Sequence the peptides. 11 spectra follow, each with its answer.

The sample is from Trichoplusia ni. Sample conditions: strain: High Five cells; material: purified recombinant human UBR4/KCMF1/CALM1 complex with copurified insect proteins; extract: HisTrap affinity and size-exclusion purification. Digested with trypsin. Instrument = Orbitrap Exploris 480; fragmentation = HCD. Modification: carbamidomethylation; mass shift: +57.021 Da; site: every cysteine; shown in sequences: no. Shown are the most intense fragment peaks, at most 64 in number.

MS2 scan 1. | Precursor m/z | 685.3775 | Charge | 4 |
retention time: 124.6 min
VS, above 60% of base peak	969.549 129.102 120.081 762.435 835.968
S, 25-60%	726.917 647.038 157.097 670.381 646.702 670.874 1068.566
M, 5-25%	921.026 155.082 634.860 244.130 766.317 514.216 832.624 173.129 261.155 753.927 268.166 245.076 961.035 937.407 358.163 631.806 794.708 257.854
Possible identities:
1. GVSSLDEIPGLFALANVTRLSLSHNK (confidence 90%)
Matched peaks: imm(F) (120.081) | a2 (129.102) | internal PG (155.082) | b2 (157.097) | b3 (244.130) | internal DE (245.076) | y2 (261.155) | internal IPG (268.166) | internal LDE (358.163) | y11++ (634.860) | y18+++ (646.702) | y18+++ isotope (647.038) | y12++ (670.381) | y13++ (726.917) | y14-NH3++ (753.927) | y14++ (762.435) | y15++ (835.968) | y17++ (921.026) | y18-NH3++ (961.035) | y18++ (969.549) | b11 (1068.566)

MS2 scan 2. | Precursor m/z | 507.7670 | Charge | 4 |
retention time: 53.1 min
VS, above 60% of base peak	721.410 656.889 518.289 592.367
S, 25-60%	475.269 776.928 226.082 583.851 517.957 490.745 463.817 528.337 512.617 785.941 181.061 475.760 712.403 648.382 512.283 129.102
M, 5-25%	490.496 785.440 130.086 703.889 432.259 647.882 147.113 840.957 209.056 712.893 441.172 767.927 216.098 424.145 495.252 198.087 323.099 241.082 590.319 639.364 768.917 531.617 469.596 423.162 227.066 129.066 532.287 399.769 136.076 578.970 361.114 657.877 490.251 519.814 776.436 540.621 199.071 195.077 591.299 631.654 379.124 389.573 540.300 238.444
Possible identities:
1. ENNTQEEQELRQRLIK (confidence 90%)
Matched peaks: y1-H2O (129.102) | y1-NH3 (130.086) | y1 (147.113) | a2 (216.098) | b2-H2O (226.082) | b2-NH3 (227.066) | b4-H2O (441.172) | y7++ (463.817) | y8++ (528.337) | y9-NH3++ (583.851) | y9++ (592.367) | y10-H2O++ (647.882) | y10-H2O++ isotope (648.382) | y10++ (656.889) | y11-H2O++ (712.403) | y11-NH3++ (712.893) | y11++ (721.410) | y12-H2O++ (776.436) | y12-NH3++ (776.928) | y12++ (785.440) | y12++ isotope (785.941)

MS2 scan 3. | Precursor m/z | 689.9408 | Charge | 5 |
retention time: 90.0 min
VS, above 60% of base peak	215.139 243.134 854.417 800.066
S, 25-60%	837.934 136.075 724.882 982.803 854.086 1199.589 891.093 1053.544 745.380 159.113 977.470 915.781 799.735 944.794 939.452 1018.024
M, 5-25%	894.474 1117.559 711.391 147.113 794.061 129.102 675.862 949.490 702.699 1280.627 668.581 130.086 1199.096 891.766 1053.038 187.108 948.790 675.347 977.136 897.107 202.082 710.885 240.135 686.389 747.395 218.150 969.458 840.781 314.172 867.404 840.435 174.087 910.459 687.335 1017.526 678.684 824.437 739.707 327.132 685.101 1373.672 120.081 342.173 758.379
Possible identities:
1. LEASVNSGQYYEAHQMYRTLYFRYLSQK (confidence 90%)
Matched peaks: imm(F) (120.081) | y1-H2O (129.102) | y1-NH3 (130.086) | imm(Y) (136.075) | y1 (147.113) | a2 (215.139) | b2 (243.134) | b3 (314.172) | y15+++ (678.684) | y17+++ (745.380) | b8 (758.379) | y18+++ (799.735) | y18+++ isotope (800.066) | y19+++ (854.086) | y19+++ isotope (854.417) | y21+++ (915.781) | y22+++ (944.794) | y23+++ (982.803) | y15++ (1017.526) | y15++ isotope (1018.024) | y16++ (1053.038) | y16++ isotope (1053.544) | y17++ (1117.559) | y18++ (1199.096) | y18++ isotope (1199.589) | y19++ (1280.627)

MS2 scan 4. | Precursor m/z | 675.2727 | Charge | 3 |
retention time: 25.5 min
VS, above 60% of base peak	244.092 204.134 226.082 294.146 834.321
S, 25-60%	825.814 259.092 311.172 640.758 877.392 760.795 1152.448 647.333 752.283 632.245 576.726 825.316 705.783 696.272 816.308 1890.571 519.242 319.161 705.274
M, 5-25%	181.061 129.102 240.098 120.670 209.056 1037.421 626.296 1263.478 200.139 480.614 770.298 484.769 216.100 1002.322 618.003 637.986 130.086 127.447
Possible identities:
1. ENIEEEQDCDDKAEDGK (confidence 99%)
Matched peaks: y1-H2O (129.102) | y1-NH3 (130.086) | internal KA (200.139) | y2 (204.134) | a2 (216.100) | b2-H2O (226.082) | b2 (244.092) | internal EE (259.092) | y3 (319.161) | y5 (519.242) | y10++ (576.726) | y11-NH3++ (632.245) | y11++ (640.758) | y6 (647.333) | y12-H2O++ (696.272) | y12++ (705.274) | y13-H2O++ (760.795) | y14-H2O++ (825.316) | y14-NH3++ (825.814) | y14++ (834.321) | y8 (877.392) | y9 (1037.421) | y10 (1152.448) | y11-NH3 (1263.478)

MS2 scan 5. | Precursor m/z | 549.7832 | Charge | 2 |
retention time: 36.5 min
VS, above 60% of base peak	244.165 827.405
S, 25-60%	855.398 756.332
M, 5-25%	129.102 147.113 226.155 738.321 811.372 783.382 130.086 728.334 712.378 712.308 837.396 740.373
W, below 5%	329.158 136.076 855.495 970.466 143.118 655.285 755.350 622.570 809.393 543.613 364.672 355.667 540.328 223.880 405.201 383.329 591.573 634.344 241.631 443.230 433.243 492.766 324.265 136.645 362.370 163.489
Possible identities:
1. DGRYYTVPK (confidence 99%)
Matched peaks: y1-H2O (129.102) | y1-NH3 (130.086) | imm(Y) (136.076) | y1 (147.113) | y2-H2O (226.155) | y2 (244.165) | b3 (329.158) | b5 (655.285) | a6 (728.334) | b6-H2O (738.321) | b6 (756.332) | a7 (827.405) | b7-H2O (837.396) | b7 (855.398)

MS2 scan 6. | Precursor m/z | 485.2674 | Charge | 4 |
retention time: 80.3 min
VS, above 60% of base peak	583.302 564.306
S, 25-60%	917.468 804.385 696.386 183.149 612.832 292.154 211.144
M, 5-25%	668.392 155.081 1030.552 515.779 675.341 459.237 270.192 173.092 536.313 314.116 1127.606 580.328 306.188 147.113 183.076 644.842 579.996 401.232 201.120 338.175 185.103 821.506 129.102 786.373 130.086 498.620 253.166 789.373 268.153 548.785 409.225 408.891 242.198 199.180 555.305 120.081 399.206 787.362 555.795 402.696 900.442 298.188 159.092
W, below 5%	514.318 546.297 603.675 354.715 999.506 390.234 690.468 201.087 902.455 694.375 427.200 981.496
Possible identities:
1. EAMIRLPPLIEERNEK (confidence 99%)
Matched peaks: y1-H2O (129.102) | y1-NH3 (130.086) | y1 (147.113) | a2 (173.092) | b2-H2O (183.076) | internal LP-CO (183.149) | b2 (201.087) | internal LP (211.144) | internal IR-CO (242.198) | internal IR (270.192) | b5-H2O++ (292.154) | b3-H2O (314.116) | y5++ (338.175) | internal MIR (401.232) | y6++ (402.696) | y10+++ (408.891) | y10+++ isotope (409.225) | b4-H2O (427.200) | y7++ (459.237) | y12+++ (498.620) | internal MIRL (514.318) | y8++ (515.779) | y13+++ (536.313) | y4 (546.297) | y9-H2O++ (555.305) | y9-NH3++ (555.795) | y9++ (564.306) | y14+++ (579.996) | y14+++ isotope (580.328) | b5-H2O (583.302) | y15+++ (603.675) | y10++ (612.832) | y5 (675.341) | b6-H2O (696.386) | y6-H2O (786.373) | y6-NH3 (787.362) | y6 (804.385) | y7-NH3 (900.442) | y7 (917.468) | y8 (1030.552) | y9 (1127.606)

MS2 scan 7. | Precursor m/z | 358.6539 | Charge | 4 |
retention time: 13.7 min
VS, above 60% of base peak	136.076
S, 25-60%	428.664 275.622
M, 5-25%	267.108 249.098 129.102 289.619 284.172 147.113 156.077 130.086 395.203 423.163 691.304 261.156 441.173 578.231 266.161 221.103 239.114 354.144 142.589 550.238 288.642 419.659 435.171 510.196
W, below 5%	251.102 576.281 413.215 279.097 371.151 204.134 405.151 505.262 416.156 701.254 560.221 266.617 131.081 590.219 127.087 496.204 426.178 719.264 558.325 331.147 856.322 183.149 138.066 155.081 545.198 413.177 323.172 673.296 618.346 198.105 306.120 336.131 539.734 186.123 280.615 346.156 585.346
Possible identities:
1. HESSHYDYEHK (confidence 99%)
Matched peaks: y1-H2O (129.102) | y1-NH3 (130.086) | imm(Y) (136.076) | y2++ (142.589) | y1 (147.113) | y3-H2O++ (198.105) | a2 (239.114) | b2-H2O (249.098) | internal YD-CO (251.102) | y2-H2O (266.161) | b2 (267.108) | internal YD (279.097) | b5-H2O++ (280.615) | y2 (284.172) | y4++ (288.642) | b5++ (289.619) | y7+++ (331.147) | b3-H2O (336.131) | y5++ (346.156) | b3 (354.144) | b6++ (371.151) | y3-H2O (395.203) | a4 (413.177) | y3 (413.215) | internal HYD (416.156) | b7-H2O++ (419.659) | b4-H2O (423.163) | b7++ (428.664) | b4 (441.173) | b8++ (510.196) | y8++ (539.734) | internal DYEH (545.198) | a5 (550.238) | b5-H2O (560.221) | y4 (576.281) | b5 (578.231) | y5-H2O (673.296) | y5 (691.304) | b7 (856.322)

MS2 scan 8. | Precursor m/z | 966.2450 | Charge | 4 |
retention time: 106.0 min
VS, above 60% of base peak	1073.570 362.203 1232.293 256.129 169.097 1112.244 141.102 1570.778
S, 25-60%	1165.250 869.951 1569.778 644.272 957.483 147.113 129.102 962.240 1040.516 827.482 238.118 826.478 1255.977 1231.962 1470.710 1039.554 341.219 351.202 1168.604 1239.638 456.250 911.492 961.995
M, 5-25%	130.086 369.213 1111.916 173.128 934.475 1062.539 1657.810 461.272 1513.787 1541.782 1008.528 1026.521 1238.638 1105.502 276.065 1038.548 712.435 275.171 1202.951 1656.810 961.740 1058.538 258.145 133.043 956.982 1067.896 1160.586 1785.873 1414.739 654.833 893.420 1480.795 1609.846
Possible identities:
1. PASICDPVTSALRLSLTPDEPQSSSLLDSRLYSSAK (confidence 90%)
Matched peaks: y1-H2O (129.102) | y1-NH3 (130.086) | imm(C(cam)) (133.043) | a2 (141.102) | y1 (147.113) | b2 (169.097) | b3-H2O (238.118) | b3 (256.129) | internal CD (276.065) | a4 (341.219) | b4-H2O (351.202) | b4 (369.213) | y8++ (456.250) | b6 (644.272) | y16++ (869.951) | y8 (911.492) | y17++ (934.475) | p-H2O++++ (961.740) | p-NH3++++ (961.995) | p-NH3++++ isotope (962.240) | y9 (1026.521) | y19++ (1040.516) | b20++ (1062.539) | y30+++ (1073.570) | y31+++ (1111.916) | y31+++ isotope (1112.244) | y32+++ (1165.250) | y33+++ (1202.951) | y34+++ (1231.962) | y34+++ isotope (1232.293) | y23-H2O++ (1238.638) | y14 (1513.787) | y30++ (1609.846)

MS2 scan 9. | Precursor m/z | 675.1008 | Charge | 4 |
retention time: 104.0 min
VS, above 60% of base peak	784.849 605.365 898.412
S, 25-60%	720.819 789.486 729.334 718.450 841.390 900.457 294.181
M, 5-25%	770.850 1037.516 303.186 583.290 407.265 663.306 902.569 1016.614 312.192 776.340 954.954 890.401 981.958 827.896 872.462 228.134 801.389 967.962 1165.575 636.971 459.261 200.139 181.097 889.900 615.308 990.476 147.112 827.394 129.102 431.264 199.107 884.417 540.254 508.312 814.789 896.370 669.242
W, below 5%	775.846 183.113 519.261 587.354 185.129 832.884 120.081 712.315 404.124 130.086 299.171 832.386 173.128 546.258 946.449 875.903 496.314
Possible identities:
1. SIREEWVHQCDQLNLALPTLFK (confidence 99%)
Matched peaks: imm(F) (120.081) | y1-H2O (129.102) | y1-NH3 (130.086) | y1 (147.112) | a2 (173.128) | internal PT-H2O (181.097) | b2-H2O (183.113) | internal LA (185.129) | internal PT (199.107) | internal LN-CO (200.139) | internal LN (228.134) | y2 (294.181) | internal NLA (299.171) | y5++ (303.186) | internal LPT (312.192) | internal QCD (404.124) | y3 (407.265) | internal PTLF (459.261) | y4 (508.312) | b8++ (519.261) | b9++ (583.290) | y5-H2O (587.354) | y5 (605.365) | b5 (615.308) | b15+++ (636.971) | b10++ (663.306) | y6 (718.450) | b11++ (720.819) | b12-H2O++ (775.846) | b12-NH3++ (776.340) | b12++ (784.849) | y7 (789.486) | b6 (801.389) | b13-H2O++ (832.386) | b13-NH3++ (832.884) | b13++ (841.390) | a7 (872.462) | b14-NH3++ (889.900) | b14-NH3++ isotope (890.401) | b14++ (898.412) | b7 (900.457) | y8 (902.569) | b15-NH3++ (946.449) | b15++ (954.954) | b16-NH3++ (981.958) | b16++ (990.476) | y9 (1016.614) | b8 (1037.516) | b9 (1165.575)

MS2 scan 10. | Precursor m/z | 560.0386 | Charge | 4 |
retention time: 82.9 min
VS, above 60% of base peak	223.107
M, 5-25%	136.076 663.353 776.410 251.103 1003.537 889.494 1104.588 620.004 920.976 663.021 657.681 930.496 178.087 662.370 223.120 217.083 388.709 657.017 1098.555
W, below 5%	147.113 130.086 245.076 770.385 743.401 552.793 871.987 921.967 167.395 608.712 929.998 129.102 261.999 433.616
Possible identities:
1. SYEDLQRQITNLNMRIDK (confidence 99%)
Matched peaks: y1-H2O (129.102) | y1-NH3 (130.086) | imm(Y) (136.076) | y1 (147.113) | internal ED-CO (217.083) | a2 (223.107) | internal ED (245.076) | b2 (251.103) | y6++ (388.709) | y9++ (552.793) | y15+++ (620.004) | y5 (662.370) | y16+++ (663.021) | y16+++ isotope (663.353) | y6 (776.410) | y14++ (871.987) | y7 (889.494) | y8 (1003.537) | y9 (1104.588)

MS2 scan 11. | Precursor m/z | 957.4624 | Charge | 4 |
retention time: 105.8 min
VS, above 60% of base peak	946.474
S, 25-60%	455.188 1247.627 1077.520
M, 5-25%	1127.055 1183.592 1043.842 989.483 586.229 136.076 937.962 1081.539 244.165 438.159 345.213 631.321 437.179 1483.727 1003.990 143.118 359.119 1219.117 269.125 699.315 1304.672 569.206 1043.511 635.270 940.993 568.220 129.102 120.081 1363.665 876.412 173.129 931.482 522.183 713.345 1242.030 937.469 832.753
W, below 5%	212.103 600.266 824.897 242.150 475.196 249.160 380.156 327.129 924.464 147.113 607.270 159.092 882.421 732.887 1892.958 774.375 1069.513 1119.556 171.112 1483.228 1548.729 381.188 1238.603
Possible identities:
1. (+42.01)-SGPNGMLYGGDEIGALVFDPGHHSLRVGYAQEDTPK (confidence 90%)
Matched peaks: imm(F) (120.081) | y1-H2O (129.102) | imm(Y) (136.076) | internal IG-CO (143.118) | y1 (147.113) | internal IG (171.112) | internal PN (212.103) | internal IGA (242.150) | y2 (244.165) | internal GPN (269.125) | y3 (345.213) | internal GGDE (359.119) | b4-H2O (380.156) | b5-H2O (437.179) | b5-NH3 (438.159) | b5 (455.188) | b6-H2O (568.220) | b6-NH3 (569.206) | b6 (586.229) | y17+++ (631.321) | b7 (699.315) | y17-H2O++ (937.469) | y17-NH3++ (937.962) | y17++ (946.474) | y18++ (1003.990) | y29+++ (1043.511) | y29+++ isotope (1043.842) | y19++ (1077.520) | y20++ (1127.055) | y21++ (1183.592) | y22++ (1219.117) | y23++ (1247.627) | y28++ (1483.228) | y28++ isotope (1483.727)